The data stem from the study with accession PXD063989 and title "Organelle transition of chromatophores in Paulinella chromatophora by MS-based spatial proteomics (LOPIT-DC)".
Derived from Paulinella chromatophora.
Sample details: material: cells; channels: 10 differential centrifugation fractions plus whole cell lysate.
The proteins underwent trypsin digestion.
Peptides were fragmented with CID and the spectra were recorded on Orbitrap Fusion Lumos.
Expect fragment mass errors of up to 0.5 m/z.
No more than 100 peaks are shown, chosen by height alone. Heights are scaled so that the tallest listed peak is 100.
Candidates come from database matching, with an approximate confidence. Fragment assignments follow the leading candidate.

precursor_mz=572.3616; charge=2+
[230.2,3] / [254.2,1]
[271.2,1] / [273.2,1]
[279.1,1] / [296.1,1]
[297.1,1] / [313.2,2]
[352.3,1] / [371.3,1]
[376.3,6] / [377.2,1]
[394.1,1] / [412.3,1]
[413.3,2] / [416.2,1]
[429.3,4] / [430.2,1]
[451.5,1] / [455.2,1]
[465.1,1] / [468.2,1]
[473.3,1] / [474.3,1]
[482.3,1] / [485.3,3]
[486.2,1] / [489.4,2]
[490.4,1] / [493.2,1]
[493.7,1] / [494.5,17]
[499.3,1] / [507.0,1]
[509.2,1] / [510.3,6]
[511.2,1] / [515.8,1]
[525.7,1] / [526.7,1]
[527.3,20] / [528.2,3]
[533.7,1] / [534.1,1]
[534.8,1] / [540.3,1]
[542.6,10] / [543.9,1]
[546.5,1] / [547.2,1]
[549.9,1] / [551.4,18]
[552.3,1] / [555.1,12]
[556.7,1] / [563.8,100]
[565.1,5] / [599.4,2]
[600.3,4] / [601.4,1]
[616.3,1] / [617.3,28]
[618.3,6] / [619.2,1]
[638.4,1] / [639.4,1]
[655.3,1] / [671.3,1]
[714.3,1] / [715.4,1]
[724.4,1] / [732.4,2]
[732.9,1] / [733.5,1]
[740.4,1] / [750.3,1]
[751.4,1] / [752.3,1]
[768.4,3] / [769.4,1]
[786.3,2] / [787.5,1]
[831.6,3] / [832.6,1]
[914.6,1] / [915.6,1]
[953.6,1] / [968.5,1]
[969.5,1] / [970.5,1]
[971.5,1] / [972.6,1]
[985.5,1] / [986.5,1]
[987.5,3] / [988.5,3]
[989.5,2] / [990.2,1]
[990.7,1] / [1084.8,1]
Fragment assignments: 376.3 (y1), 377.2 (y1 iso1), 485.3 (y6-H2O++), 494.5 (y6++), 510.3 (b4-NH3), 511.2 (b4-NH3 iso1), 527.3 (b4), 528.2 (b4 iso1), 600.3 (y3-NH3), 601.4 (y3-NH3 iso1), 617.3 (y3), 618.3 (y3 iso1), 732.4 (y4), 768.4 (b6), 769.4 (b6 iso1), 831.6 (y5), 832.6 (y5 iso1), 987.5 (y6)
Rank 1: RRVDQLK(+229.16)
Match confidence: confident, 99%
Lower-ranked matches: none found
Modified residues: a TMT 6/10/11-plex tag on K7
Formula: C46[13C]4H91N16[15N]O13
Calculated mass: 1142.7087 Da
Intensity explained: 35%
Cleavages seen: 5 of 6